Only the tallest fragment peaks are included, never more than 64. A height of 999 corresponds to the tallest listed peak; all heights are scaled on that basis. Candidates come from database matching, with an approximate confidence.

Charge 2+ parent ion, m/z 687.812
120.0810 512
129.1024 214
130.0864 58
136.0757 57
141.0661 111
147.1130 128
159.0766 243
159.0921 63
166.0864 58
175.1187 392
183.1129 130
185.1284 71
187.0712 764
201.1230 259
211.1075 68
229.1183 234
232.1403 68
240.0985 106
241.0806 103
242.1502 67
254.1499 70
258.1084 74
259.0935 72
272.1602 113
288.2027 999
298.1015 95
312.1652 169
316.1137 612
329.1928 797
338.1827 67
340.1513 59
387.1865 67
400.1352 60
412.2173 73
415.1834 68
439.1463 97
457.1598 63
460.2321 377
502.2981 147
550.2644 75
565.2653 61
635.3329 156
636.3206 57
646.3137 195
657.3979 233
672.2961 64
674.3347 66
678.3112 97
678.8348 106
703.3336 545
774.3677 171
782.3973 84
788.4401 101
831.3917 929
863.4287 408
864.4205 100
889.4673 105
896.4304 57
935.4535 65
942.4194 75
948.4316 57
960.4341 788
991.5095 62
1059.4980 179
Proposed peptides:
  GEEVEGAGWMPGR (confidence 0.99)
Mods: none
Chemical formula: C58H87N17O20S
Share of listed intensity explained: 60%
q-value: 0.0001
Protein match: Protein AHNAK2 (AHNAK2, Q8IVF2)
Residues: 529-541
Protein's organism: Homo sapiens
Peak identities: a2 (159.0766), imm W (159.0921), y1 (175.1187), b2 (187.0712), internal EV-28 (201.1230), internal EV-18 (211.1075), internal EV (229.1183), y2 (232.1403), internal EGA-18 (240.0985), internal EE-18 (241.0806), internal EGA (258.1084), internal EE (259.0935), b3-18 (298.1015), y3-17 (312.1652), b3 (316.1137), y3 (329.1928), a4 (387.1865), b4 (415.1834), y4 (460.2321), y5 (646.3137), y6 (703.3336), y7 (774.3677), y8 (831.3917), y9-18 (942.4194), y9 (960.4341), y10 (1059.4980)

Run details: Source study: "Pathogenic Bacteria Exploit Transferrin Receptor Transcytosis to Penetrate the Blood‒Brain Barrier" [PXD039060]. In terms of species, the sample is from Homo sapiens. Sample details: strain: HBMEC (human brain microvascular endothelial cells). Cleaved with trypsin. Note that the data were acquired on Q Exactive HF with HCD fragmentation.